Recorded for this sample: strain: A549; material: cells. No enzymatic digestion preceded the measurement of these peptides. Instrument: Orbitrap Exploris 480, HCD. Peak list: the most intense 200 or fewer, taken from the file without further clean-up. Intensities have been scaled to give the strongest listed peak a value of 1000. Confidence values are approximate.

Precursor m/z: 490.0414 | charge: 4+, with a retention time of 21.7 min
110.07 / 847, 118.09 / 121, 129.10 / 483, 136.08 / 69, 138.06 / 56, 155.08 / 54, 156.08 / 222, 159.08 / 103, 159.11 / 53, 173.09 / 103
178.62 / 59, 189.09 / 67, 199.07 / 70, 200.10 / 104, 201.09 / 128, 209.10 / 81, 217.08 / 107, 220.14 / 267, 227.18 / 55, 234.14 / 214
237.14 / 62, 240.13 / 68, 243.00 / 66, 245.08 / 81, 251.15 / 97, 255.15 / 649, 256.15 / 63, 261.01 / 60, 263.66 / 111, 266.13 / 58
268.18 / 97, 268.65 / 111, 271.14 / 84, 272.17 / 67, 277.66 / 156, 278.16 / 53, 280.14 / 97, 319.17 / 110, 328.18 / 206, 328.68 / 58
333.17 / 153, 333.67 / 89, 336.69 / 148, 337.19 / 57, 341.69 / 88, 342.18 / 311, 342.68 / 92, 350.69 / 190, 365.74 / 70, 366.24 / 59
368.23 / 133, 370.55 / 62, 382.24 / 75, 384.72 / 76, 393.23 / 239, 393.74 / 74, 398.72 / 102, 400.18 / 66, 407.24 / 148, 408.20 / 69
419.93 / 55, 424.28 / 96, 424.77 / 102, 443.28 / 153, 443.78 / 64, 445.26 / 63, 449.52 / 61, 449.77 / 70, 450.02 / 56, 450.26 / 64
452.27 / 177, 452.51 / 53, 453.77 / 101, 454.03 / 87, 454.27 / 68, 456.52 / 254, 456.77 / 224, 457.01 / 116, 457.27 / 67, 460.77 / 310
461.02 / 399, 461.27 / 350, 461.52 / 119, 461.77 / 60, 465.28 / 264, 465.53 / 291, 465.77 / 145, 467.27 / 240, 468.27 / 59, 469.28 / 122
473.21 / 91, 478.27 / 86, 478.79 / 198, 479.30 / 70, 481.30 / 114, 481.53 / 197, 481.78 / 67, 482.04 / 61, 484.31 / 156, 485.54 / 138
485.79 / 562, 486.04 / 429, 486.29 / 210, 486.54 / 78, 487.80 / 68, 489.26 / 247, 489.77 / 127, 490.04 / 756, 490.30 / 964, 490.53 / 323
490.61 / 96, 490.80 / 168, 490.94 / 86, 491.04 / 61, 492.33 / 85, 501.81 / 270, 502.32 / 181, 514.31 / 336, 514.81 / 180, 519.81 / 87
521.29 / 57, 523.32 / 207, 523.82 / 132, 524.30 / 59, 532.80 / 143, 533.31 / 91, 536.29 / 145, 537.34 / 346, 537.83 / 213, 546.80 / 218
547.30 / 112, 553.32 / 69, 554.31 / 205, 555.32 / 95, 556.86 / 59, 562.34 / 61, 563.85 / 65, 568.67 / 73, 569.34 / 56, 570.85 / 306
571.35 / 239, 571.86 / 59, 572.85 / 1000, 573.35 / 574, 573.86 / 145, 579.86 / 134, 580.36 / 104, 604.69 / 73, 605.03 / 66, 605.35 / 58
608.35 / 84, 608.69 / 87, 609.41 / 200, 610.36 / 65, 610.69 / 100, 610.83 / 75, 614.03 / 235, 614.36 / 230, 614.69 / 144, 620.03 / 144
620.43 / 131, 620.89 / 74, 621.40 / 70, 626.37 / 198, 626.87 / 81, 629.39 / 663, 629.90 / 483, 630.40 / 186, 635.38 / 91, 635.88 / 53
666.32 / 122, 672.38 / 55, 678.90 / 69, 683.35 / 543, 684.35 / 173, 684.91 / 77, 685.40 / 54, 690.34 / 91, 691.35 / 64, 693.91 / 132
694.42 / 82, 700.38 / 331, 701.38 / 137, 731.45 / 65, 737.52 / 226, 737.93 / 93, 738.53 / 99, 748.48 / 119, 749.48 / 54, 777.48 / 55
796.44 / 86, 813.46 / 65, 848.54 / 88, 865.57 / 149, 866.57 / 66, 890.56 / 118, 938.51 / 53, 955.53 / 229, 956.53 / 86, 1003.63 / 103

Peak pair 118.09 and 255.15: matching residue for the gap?
Here the gap is 137.06, a match for histidine (H) with its residue mass of 137.06.

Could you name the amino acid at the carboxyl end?
Valine, V.

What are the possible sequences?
{"KRAQSELAAHQKKILHV": "firm, 99%"}

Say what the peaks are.
110.07 immonium H
118.09 y1+
178.62 b3++
189.09 int(SE-CO)
199.07 int(SE-H2O)
200.10 int(AQ)
209.10 int(AH)
217.08 int(SE)
227.18 int(IL)
234.14 b4-NH3++
237.14 y2-H2O+
251.15 int(LH)
255.15 y2+
256.15 y2+ isotope
266.13 int(HQ)
268.18 b2-NH3+
277.66 b5-NH3++
278.16 b5-NH3++ isotope
280.14 int(AAH)
341.69 b6-H2O++
342.18 b6-NH3++
350.69 b6++
368.23 y3+
382.24 y10+++
398.72 b7-NH3++
407.24 b7++
408.20 int(AAHQ)
419.93 y11+++
424.77 y7-NH3++
450.26 b12+++
467.27 b4-NH3+
468.27 b4-NH3+ isotope
478.27 b9++
484.31 b4+
485.54 precursor-H2O++++
485.79 precursor-NH3++++
486.04 precursor-NH3++++ isotope
486.29 precursor-NH3++++ 2nd isotope
486.54 precursor-NH3++++ 3rd isotope
490.04 precursor++++
501.81 y8++
502.32 y8++ isotope
537.34 y9++
537.83 y9++ isotope
546.80 b10++
547.30 b10++ isotope
553.32 b5-H2O+
554.31 b5-NH3+
572.85 y10++
573.35 y10++ isotope
573.86 y10++ 2nd isotope
609.41 y5+
610.36 y16+++
610.83 b11++
614.03 b16+++
614.36 b16+++ isotope
614.69 b16+++ 2nd isotope
620.89 y11-NH3++
629.39 y11++
629.90 y11++ isotope
630.40 y11++ 2nd isotope
672.38 a6+
683.35 b6-NH3+
684.35 b6-NH3+ isotope
684.91 y12-H2O++
685.40 y12-NH3++
693.91 y12++
694.42 y12++ isotope
700.38 b6+
701.38 b6+ isotope
796.44 b7-NH3+
813.46 b7+
848.54 y7-NH3+
865.57 y7+
866.57 y7+ isotope
938.51 b9-NH3+
955.53 b9+
956.53 b9+ isotope

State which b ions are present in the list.
b3, b4, b6, b7, b9, b10, b11, b12 and b16.

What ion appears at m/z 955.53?
Peak m/z 955.53 -> b9+: the first 9 residues (KRAQSELAA), charge 1+.

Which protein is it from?
Proteasome subunit alpha type-1 (PSMA1, P25786, Homo sapiens), residues 50 to 66.